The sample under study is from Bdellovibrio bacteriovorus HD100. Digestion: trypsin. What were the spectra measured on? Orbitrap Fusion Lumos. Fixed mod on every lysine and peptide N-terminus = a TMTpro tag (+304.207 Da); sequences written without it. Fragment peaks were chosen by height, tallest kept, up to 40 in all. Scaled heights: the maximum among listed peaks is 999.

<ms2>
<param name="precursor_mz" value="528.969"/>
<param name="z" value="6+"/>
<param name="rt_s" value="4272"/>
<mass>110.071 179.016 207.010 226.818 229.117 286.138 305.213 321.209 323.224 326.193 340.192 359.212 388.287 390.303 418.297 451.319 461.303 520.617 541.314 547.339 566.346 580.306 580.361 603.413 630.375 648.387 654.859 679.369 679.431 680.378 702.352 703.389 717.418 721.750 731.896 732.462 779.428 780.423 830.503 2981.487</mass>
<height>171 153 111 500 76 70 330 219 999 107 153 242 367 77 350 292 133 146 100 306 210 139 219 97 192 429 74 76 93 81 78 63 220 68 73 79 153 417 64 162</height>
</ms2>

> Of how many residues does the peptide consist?
Residue count: 20.

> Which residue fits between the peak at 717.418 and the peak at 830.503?
gap=113.085; residue=leucine or isoleucine (L/I); residue mass=113.084

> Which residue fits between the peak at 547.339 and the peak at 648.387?
The spacing of 101.048 matches threonine (T), whose residue mass is 101.048.

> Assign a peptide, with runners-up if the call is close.
IETMVEGIKPGPHGFHIHEK
Estimated confidence: 99%

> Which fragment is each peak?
{"immonium H": 110.071, "int(VE)": 229.117, "int(VEG)": 286.138, "whole tag": 305.213, "y3++": 359.212, "a1": 390.303, "b1": 418.297, "y1": 451.319, "y11+++": 520.617, "b2": 547.339, "y2": 580.361, "int(GIK)": 603.413, "b3-H2O": 630.375, "b3": 648.387, "y8++": 654.859, "y9++": 703.389, "y3": 717.418, "y10++": 731.896, "b4": 779.428, "y11++": 780.423, "y4": 830.503}

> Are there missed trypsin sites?
Zero missed sites.

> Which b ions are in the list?
b1, b2, b3 and b4.

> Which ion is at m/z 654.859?
The m/z 654.859 peak is y8++, meaning the last 8 residues (HGFHIHEK), charge 2+.